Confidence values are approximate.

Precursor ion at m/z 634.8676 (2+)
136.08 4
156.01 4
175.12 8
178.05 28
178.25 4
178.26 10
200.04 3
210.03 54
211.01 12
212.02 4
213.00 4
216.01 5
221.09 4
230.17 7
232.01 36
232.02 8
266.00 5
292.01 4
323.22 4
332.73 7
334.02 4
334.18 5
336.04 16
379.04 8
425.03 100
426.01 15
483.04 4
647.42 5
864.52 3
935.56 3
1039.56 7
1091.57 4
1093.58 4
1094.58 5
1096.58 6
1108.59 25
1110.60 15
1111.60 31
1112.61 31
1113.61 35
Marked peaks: [(136.08, "imm. Y"), (175.12, "y1"), (221.09, "b2"), (334.18, "b3"), (647.42, "y3-NH3"), (864.52, "y5"), (935.56, "y6")]
First choice: YGLAAEGK[TMTpro]R (0.75)
Precursor neutral mass: 1267.721 Da

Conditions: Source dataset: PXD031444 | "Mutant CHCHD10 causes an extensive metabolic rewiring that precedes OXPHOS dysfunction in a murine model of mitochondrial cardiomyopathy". The sample was prepared from Mus musculus. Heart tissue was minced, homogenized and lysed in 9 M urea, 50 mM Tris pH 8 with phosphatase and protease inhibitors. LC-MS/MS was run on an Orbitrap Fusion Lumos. Sample details: material: heart. Proteins were digested with trypsin. Precursors were fragmented using HCD; instrument: Orbitrap Fusion Lumos.